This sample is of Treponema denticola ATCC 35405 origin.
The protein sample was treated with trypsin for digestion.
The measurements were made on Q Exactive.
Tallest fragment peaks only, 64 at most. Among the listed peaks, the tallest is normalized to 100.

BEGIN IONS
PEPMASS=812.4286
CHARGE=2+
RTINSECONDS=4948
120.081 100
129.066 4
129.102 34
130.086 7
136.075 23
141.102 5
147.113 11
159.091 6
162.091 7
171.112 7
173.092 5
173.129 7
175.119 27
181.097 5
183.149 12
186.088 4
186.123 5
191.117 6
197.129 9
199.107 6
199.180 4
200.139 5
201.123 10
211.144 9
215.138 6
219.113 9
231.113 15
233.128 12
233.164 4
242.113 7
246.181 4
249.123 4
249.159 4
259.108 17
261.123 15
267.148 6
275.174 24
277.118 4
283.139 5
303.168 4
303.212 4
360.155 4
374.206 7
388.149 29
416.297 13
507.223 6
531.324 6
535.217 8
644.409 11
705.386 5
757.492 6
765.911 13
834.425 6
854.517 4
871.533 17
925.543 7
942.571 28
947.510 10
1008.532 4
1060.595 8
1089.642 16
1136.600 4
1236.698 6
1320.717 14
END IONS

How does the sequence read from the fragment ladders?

The neutral mass calculated from the precursor m/z 812.4286 and charge 2+ is 1622.843 Da.

The y series goes from the C-terminus, and its starting value is water plus a proton (19.018):
y1 175.119: +156.101 = R
y2 303.212: +128.093 = K
y3 416.297: +113.085 = L/I
y4 531.324: +115.027 = D
y5 644.409: +113.085 = L/I
y6 757.492: +113.083 = L/I
y7 871.533: +114.041 = N
y8 942.571: +71.038 = A
y9 1089.642: +147.071 = F
y10 1236.698: +147.056 = F
From the end of the y ladder to the whole peptide (MH+): 387.15 = residues left unassigned

Take a proton (1.007) as the start and read the b series from the N-terminus:
b2 259.108: +258.101 = a mass that would fit E + E
b3 388.149: +129.041 = E
b4 535.217: +147.068 = F

What the steps support is <258.101>EFFANLLDLKR; they leave the rest open. Each L may be isoleucine.

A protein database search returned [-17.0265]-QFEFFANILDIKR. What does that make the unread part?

258.101 Da is [-17.0265]-QF, whose residues add up to 258.100.
Calculated mass 1622.846 Da; observed 1622.843 Da.

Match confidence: 99%
Ion assignments: 120.081 F immonium | 388.149 b3 | 942.571 y8 | 175.119 y1 | 259.108 b2 | 871.533 y7 | 1089.642 y9 | 231.113 a2 | 416.297 y3 | 644.409 y5 | 219.113 int. FA | 535.217 b4 | 925.543 y8-17 | 507.223 a4 | 531.324 y4 | 191.117 int. FA-28 | 757.492 y6 | 1236.698 y10 | 249.123 int. FE-28 | 186.088 int. AN | 277.118 int. FE | 360.155 a3 | 303.212 y2